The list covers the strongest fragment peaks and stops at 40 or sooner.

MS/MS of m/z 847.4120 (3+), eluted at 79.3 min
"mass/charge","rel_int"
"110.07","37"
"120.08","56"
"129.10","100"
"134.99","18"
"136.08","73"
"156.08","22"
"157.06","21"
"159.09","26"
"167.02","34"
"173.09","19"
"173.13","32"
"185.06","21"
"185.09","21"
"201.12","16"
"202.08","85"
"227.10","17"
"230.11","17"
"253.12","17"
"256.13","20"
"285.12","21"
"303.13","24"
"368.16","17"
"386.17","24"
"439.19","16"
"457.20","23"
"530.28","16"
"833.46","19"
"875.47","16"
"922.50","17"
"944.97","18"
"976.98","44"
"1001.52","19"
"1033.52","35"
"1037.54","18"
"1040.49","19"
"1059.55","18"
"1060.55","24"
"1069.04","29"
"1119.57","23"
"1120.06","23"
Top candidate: SNTTAIAEAWARLDHKFDLM[Oxidation]YA (0.90)
PTMs: oxidation on M20
Theoretical neutral mass: 2539.2166 Da
Precursor error: -0.9 ppm
Share of listed intensity explained: 55%
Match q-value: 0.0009
Precursor neutral mass: 2539.214 Da
Interpreted peaks:
110.07 Imm-H
120.08 Imm-F
136.08 Imm-Y
159.09 Imm-W
173.09 internal TA
185.06 b2-NH3
202.08 b2
253.12 y2
285.12 b3-H2O
303.13 b3
386.17 b4-H2O
457.20 b5-H2O
944.97 y16-CH4SO++
976.98 y16++
1001.52 y17-CH4SO++
1033.52 y17++
1040.49 y8
1069.04 y18++
1119.57 y19++

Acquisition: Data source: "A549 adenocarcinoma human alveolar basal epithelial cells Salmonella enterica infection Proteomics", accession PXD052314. Organisms in this study: Escherichia coli and Homo sapiens. The study asks whether proteasome-derived peptides act as antimicrobial defense peptides and how proteasome composition changes during bacterial infection. A549 lung epithelial cells were infected with Salmonella enterica for 1 or 4 hours in triplicate and analysed by whole-cell shotgun proteomics, peptidomics of proteasome-derived peptides (MAPP) and proteasome pull-down proteomics. Sample conditions: strain: A549; material: cells. The peptides were analyzed without enzymatic digestion. Instrument and fragmentation method: Orbitrap Exploris 480, HCD.